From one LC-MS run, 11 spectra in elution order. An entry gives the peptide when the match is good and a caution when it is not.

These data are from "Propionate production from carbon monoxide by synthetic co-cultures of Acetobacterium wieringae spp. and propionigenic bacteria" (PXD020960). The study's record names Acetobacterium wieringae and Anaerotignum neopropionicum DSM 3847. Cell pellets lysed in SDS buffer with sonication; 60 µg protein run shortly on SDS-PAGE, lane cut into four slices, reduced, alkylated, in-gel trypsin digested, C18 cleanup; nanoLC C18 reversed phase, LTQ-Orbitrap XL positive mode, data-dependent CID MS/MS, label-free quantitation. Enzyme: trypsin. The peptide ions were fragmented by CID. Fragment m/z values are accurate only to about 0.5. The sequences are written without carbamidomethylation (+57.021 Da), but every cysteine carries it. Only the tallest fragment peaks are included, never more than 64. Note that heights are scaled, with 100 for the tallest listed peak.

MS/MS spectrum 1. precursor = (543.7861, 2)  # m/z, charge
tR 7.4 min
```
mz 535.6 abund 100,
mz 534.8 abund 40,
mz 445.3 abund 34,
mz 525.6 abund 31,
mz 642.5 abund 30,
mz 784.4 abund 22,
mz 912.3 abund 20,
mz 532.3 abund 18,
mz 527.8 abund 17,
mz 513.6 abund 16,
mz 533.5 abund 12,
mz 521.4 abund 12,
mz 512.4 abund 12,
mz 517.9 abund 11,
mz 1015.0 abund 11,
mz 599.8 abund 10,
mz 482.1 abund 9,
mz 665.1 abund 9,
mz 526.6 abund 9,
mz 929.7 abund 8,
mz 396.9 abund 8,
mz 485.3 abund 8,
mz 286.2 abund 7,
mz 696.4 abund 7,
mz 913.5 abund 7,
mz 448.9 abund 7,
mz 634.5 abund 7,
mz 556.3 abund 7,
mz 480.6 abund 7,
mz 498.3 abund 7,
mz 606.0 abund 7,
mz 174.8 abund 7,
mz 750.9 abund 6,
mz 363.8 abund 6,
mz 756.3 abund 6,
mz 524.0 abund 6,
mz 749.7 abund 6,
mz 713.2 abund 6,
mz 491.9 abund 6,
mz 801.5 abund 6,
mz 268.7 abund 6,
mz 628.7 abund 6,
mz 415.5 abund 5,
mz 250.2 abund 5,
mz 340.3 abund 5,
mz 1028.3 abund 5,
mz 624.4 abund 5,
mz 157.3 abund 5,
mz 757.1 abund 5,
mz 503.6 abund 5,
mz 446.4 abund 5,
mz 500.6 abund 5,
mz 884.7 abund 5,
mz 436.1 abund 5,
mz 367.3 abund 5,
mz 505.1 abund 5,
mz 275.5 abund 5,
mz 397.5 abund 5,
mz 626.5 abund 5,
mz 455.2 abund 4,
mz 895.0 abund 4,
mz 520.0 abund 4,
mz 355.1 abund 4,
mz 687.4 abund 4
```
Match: REQVEAAQR
Estimated confidence: fair
Assigned peaks: [(445.3, "y4"), (446.4, "y4 isotope"), (534.8, "p-H2O 2+"), (556.3, "y5-H2O"), (624.4, "b5-H2O"), (642.5, "b5"), (696.4, "b6-NH3"), (784.4, "b7"), (801.5, "y7"), (912.3, "b8")]

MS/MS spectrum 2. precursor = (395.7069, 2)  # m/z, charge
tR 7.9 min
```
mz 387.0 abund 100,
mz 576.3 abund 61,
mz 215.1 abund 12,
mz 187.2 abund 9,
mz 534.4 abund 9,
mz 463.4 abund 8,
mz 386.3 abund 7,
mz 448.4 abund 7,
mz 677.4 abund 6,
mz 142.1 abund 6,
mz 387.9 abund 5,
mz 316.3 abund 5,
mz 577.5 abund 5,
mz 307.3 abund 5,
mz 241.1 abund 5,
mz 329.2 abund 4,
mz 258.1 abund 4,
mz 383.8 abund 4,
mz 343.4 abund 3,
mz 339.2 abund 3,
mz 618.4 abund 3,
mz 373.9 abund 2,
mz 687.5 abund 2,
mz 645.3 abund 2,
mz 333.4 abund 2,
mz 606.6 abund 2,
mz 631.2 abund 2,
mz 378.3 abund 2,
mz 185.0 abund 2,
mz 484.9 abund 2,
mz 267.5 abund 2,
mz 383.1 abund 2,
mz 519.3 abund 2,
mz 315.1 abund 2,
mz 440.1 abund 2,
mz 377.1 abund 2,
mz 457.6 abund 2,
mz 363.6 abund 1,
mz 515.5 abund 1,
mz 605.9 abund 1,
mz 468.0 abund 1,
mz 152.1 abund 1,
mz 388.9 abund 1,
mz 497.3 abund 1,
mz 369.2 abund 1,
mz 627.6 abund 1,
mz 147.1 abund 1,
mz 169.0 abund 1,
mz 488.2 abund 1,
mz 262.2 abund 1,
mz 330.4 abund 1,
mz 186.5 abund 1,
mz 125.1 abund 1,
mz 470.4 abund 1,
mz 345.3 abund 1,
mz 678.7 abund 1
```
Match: LTGADASR
Estimated confidence: good
Modifications: none
Precursor mass error: +1.5 ppm
Bonds covered: 4 of 7
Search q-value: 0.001
From protein: CHAP domain-containing protein (FXB42_10125, A0A5D0WKJ6)
Stretches of unproven order: G3-A4, A6-R8
Assigned peaks: [(187.2, "a2"), (215.1, "b2"), (316.3, "y3-NH3"), (333.4, "y3"), (339.2, "y7 2+"), (343.4, "b4"), (387.0, "p-H2O 2+"), (448.4, "y4"), (576.3, "y6"), (577.5, "y6 isotope"), (677.4, "y7")]

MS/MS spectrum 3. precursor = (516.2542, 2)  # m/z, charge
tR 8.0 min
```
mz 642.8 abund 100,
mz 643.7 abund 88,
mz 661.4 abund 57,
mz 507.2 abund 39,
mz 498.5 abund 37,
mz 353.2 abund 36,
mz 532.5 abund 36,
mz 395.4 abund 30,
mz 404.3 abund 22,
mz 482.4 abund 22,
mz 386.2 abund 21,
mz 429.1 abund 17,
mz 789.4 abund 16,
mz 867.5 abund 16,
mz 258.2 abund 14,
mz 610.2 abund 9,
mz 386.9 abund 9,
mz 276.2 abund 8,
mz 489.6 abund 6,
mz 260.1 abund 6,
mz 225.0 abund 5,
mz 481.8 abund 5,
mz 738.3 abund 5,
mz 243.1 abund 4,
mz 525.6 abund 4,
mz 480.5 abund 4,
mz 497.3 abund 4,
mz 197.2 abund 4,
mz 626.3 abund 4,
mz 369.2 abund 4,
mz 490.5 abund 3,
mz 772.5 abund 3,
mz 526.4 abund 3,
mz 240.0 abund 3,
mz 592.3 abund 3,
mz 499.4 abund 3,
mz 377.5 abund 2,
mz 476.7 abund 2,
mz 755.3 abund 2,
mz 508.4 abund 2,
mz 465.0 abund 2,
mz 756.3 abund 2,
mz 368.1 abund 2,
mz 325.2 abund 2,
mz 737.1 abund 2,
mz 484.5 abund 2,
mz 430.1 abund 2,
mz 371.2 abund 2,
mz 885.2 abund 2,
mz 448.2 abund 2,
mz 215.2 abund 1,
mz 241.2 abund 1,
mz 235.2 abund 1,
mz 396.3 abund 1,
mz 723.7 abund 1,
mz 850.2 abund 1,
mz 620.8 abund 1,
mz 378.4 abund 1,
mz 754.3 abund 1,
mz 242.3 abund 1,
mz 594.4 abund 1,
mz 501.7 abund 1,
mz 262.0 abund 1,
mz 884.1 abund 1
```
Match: ELQEQQEK
Estimated confidence: good
Modifications: none
Precursor mass error: +0.7 ppm
Bonds covered: 5 of 7
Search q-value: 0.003
Stretches of unproven order: E1-L2, E7-K8
Assigned peaks: [(243.1, "b2"), (258.2, "y2-H2O"), (276.2, "y2"), (353.2, "b3-H2O"), (386.2, "y3-H2O or y6-H2O 2+"), (395.4, "y6 2+"), (404.3, "y3"), (482.4, "b4-H2O"), (507.2, "p-H2O 2+"), (532.5, "y4"), (610.2, "b5-H2O"), (661.4, "y5"), (789.4, "y6"), (867.5, "b7-H2O")]

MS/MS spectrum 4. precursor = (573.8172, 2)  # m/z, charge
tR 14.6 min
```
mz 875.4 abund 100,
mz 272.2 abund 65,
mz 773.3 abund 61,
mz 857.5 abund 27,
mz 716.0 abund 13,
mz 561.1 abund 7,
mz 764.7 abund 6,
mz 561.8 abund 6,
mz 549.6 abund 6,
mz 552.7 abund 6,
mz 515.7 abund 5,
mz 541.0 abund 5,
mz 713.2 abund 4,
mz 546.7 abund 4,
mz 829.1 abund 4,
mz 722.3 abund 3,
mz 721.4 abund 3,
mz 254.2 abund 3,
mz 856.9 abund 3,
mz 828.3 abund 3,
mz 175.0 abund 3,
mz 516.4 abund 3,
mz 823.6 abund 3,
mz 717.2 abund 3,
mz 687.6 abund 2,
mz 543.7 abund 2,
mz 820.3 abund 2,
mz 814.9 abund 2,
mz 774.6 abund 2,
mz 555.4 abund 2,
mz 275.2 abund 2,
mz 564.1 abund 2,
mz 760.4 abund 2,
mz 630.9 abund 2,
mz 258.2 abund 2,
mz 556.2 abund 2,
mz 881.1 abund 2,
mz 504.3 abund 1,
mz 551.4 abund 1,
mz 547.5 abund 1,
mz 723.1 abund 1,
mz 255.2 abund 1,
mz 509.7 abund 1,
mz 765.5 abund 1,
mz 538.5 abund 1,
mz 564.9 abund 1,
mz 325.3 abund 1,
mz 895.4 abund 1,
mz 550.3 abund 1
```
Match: GKFEIGKDPR
Estimated confidence: speculative
Assigned peaks: [(175.0, "y1"), (254.2, "y2-H2O"), (272.2, "y2"), (555.4, "y5-NH3"), (857.5, "b8-H2O"), (875.4, "b8")]

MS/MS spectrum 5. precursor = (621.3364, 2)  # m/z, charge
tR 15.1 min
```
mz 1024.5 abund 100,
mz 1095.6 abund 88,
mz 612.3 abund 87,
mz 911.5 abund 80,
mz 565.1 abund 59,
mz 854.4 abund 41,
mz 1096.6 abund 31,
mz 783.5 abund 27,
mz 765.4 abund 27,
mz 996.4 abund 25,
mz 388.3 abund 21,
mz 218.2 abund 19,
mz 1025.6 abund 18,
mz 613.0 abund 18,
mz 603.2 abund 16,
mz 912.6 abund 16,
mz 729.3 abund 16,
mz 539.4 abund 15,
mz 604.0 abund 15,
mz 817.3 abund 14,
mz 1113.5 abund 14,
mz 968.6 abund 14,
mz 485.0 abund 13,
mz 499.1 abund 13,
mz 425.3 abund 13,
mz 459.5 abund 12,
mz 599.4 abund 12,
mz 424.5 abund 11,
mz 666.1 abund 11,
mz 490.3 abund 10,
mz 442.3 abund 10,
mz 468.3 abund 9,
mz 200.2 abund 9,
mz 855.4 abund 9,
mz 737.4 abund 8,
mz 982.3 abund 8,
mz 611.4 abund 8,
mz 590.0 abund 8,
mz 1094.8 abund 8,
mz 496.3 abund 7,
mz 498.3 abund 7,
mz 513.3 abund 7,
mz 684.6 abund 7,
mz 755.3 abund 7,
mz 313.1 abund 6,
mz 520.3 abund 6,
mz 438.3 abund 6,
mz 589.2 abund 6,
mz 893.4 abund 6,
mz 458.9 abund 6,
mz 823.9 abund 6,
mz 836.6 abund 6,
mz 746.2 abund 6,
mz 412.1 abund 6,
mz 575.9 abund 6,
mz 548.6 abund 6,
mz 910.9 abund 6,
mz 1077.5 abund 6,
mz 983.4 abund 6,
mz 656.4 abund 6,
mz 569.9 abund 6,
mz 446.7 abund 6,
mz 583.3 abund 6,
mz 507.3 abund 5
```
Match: no reliable match

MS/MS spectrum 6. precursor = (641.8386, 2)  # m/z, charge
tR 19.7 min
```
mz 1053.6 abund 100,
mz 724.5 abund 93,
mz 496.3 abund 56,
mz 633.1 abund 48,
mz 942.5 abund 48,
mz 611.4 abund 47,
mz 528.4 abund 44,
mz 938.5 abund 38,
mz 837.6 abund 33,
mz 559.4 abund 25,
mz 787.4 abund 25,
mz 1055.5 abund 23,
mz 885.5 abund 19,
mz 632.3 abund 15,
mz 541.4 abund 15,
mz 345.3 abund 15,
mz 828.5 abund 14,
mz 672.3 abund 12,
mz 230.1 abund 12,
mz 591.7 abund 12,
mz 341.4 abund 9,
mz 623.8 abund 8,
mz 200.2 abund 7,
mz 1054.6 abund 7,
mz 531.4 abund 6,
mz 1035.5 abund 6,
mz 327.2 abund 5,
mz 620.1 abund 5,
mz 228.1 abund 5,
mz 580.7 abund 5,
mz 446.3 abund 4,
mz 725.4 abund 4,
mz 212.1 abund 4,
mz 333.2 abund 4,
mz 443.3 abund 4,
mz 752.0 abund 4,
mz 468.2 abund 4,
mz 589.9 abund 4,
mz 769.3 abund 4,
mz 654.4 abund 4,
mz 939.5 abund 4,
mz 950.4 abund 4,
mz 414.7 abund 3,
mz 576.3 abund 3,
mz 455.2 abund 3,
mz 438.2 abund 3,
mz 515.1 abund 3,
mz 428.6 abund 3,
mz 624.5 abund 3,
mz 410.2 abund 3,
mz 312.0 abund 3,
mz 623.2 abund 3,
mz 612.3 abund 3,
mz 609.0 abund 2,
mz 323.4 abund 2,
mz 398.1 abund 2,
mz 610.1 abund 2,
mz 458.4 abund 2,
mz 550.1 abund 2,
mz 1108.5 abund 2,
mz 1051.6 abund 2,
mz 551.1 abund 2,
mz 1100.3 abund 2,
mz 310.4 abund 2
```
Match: TKDTIIDYTGR
Estimated confidence: firm
Modifications: none
Precursor mass error: +4.8 ppm
Bonds covered: 10 of 10
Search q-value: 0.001
From protein: Carbamoyl phosphate synthase large chain (carB, A0A5D0WUA9)
Stretches of unproven order: none
Assigned peaks: [(230.1, "b2"), (327.2, "b3-H2O"), (333.2, "y3"), (345.3, "b3"), (446.3, "b4"), (496.3, "y4"), (541.4, "b5-H2O"), (559.4, "b5"), (591.7, "y10 2+"), (611.4, "y5"), (612.3, "y5 isotope"), (633.1, "p-H2O 2+"), (654.4, "b6-H2O"), (672.3, "b6"), (724.5, "y6"), (725.4, "y6 isotope"), (787.4, "b7"), (837.6, "y7"), (938.5, "y8"), (939.5, "y8 isotope"), (950.4, "b8"), (1035.5, "y9-H2O"), (1051.6, "b9"), (1053.6, "y9"), (1054.6, "y9 isotope"), (1108.5, "b10")]

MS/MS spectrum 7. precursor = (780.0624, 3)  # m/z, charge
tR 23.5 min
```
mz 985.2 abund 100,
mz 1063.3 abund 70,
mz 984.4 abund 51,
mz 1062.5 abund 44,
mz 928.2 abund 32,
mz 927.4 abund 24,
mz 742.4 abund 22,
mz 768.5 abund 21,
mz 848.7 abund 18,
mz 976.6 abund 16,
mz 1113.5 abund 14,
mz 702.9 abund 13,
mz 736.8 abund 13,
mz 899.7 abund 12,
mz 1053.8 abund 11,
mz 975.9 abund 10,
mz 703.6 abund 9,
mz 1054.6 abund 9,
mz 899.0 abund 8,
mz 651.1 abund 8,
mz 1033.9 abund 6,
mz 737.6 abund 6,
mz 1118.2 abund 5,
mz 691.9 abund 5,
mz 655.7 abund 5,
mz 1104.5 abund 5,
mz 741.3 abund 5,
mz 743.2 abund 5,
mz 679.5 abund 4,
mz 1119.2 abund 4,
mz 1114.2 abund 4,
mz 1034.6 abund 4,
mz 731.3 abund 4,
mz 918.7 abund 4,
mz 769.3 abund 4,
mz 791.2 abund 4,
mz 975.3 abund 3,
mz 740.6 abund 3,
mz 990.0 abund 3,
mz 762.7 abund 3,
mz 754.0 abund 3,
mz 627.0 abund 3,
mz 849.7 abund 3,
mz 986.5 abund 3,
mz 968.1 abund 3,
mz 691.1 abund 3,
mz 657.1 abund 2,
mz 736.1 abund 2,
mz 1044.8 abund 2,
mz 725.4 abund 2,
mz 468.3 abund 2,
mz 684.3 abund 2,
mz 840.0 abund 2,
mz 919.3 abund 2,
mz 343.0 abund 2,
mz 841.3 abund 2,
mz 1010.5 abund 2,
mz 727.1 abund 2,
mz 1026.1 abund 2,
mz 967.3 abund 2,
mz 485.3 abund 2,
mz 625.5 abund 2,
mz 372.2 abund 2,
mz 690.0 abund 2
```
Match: no peptide assigned

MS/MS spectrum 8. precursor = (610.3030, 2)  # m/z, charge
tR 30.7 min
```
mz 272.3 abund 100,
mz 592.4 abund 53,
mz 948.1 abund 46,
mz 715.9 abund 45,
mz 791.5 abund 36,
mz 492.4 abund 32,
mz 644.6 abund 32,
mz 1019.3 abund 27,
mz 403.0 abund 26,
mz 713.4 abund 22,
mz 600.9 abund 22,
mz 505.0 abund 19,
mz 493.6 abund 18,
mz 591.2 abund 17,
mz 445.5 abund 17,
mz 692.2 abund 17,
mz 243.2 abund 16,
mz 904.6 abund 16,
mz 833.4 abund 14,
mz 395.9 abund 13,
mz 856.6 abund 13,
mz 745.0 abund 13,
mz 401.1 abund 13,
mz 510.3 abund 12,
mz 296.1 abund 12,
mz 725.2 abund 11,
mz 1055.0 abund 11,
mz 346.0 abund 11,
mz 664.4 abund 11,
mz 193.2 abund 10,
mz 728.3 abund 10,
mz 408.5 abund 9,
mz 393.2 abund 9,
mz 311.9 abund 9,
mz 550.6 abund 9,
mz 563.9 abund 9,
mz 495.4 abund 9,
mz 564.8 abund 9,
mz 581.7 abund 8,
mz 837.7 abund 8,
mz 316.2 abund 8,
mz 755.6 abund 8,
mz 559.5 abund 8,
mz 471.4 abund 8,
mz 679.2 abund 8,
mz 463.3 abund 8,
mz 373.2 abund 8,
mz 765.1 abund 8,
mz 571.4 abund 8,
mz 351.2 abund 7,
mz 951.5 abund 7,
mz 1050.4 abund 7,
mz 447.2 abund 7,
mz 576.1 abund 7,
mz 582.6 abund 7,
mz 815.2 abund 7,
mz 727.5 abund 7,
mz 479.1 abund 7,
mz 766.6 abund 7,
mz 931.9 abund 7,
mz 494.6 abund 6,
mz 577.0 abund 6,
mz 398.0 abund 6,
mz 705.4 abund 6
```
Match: SIDIFEQDPR
Estimated confidence: good
Modifications: none
Precursor mass error: +2.8 ppm
Bonds covered: 7 of 9
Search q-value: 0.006
Stretches of unproven order: S1-I2, P9-R10
Assigned peaks: [(272.3, "y2"), (316.2, "b3"), (510.3, "y8 2+"), (644.6, "y5"), (705.4, "b6"), (791.5, "y6"), (833.4, "b7"), (904.6, "y7"), (1019.3, "y8")]

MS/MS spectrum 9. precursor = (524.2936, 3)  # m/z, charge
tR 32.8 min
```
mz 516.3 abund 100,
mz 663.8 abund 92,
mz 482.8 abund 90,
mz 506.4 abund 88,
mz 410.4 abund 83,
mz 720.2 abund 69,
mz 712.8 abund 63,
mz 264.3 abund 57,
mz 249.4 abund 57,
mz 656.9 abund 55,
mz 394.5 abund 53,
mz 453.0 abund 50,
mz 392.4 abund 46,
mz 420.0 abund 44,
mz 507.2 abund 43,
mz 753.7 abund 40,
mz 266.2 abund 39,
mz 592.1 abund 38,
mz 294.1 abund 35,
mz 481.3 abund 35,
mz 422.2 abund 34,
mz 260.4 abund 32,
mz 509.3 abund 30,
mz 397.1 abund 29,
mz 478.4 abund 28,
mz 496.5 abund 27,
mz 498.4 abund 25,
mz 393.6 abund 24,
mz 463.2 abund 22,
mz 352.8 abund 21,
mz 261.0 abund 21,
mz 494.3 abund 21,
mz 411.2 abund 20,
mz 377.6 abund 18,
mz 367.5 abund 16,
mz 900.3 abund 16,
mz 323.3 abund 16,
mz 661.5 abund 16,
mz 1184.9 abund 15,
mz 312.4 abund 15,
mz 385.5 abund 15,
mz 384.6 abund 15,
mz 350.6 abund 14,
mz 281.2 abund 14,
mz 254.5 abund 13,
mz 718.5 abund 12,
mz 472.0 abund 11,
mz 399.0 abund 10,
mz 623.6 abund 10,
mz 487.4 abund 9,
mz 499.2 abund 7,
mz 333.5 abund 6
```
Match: none found

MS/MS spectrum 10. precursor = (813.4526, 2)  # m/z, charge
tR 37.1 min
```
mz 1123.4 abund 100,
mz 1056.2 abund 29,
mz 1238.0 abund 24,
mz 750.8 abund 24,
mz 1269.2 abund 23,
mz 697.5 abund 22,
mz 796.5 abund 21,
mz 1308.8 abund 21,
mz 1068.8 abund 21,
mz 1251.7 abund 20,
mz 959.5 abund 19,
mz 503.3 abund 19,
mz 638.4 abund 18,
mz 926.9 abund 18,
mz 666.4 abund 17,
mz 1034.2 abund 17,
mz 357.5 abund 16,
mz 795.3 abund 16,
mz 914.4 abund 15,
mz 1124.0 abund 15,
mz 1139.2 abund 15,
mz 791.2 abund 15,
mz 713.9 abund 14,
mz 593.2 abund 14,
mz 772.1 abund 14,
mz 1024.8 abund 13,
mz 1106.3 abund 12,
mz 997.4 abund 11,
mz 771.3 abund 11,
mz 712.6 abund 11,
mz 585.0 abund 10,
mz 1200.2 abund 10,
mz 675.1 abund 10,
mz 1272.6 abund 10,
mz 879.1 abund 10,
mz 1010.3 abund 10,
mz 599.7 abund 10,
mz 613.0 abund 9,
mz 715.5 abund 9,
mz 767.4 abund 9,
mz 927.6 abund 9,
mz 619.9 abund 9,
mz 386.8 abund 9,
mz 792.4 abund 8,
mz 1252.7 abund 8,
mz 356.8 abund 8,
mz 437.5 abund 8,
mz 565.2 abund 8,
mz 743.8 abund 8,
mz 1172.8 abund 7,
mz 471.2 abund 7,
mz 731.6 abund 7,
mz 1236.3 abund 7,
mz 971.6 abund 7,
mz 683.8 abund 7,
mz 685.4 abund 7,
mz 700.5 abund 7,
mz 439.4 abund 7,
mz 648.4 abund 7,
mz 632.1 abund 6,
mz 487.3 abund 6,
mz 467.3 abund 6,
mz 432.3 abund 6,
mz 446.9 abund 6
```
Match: GLM(+15.99)ANPSGGIIELPIK
Estimated confidence: fair
Assigned peaks: [(357.5, "y3"), (503.3, "b5"), (712.6, "y6"), (914.4, "b10"), (1123.4, "y11"), (1238.0, "y12"), (1251.7, "b13-H2O"), (1252.7, "b13-H2O isotope"), (1308.8, "y13")]

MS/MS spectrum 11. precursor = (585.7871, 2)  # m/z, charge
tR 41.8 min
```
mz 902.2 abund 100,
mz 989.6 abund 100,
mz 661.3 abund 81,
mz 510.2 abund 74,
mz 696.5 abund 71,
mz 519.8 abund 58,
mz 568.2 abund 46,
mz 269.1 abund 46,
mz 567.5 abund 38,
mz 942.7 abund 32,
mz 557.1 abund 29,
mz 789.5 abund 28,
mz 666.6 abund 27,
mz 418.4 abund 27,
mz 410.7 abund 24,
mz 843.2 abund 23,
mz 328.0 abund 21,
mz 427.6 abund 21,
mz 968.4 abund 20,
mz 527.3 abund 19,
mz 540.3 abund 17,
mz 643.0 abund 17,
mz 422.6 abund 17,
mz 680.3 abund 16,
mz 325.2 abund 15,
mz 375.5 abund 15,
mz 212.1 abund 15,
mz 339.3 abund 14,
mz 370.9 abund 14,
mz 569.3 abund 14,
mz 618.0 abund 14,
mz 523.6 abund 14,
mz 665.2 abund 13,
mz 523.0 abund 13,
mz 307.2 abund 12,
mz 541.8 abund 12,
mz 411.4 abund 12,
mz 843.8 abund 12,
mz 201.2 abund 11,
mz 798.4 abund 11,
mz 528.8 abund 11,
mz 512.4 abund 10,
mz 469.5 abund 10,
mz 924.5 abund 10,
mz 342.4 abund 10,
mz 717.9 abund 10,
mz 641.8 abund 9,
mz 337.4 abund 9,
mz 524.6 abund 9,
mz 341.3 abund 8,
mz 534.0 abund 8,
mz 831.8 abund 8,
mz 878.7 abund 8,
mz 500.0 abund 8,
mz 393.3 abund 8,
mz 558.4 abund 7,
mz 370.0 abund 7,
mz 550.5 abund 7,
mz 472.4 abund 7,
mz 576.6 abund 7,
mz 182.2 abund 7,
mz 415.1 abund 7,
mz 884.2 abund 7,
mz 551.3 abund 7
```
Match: no reliable match